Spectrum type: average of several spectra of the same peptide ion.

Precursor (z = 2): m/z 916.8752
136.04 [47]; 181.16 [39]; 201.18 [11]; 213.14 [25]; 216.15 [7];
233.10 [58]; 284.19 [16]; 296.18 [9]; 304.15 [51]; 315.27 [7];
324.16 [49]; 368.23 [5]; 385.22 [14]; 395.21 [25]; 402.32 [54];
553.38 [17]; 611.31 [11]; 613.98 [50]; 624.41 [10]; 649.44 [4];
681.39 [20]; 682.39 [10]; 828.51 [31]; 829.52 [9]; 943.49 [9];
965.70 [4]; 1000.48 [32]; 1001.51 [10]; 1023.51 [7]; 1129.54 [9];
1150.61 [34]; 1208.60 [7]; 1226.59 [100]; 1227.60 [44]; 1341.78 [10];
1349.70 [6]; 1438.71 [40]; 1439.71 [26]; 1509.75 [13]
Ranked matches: {"YC[+57.0215]APDPEGDFGAGYEGK": "secure"}
PTMs: carbamidomethylation on C2
Calculated monoisotopic mass: 1831.7359 Da
Intensity explained: 58%
Bond coverage: 11 of 16
Residues the ladder does not order: Y1-C2, G13-K17
Peak labels: 1226.59 is y(12); 613.98 is y(12) 2+; 324.16 is b(2); 1227.60 is y(12) M+1; 1438.71 is y(14); 1000.48 is y(10); 828.51 is y(8); 1439.71 is y(14) M+1; 395.21 is b(3); 681.39 is y(7); 553.38 is y(5); 1509.75 is y(15); 1341.78 is y(13); 1001.51 is y(10) M+1; 682.39 is y(7) M+1; 624.41 is y(6); 829.52 is y(8) M+1; 296.18 is a(2); 1129.54 is y(11); 943.49 is y(9); 315.27 is y(3)-H2O; 1208.60 is y(12)-H2O

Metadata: The sample under study is from Zea mays. Fragmentation technique: HCD. Low-resolution MS/MS; allow 0.5 m/z on fragment masses.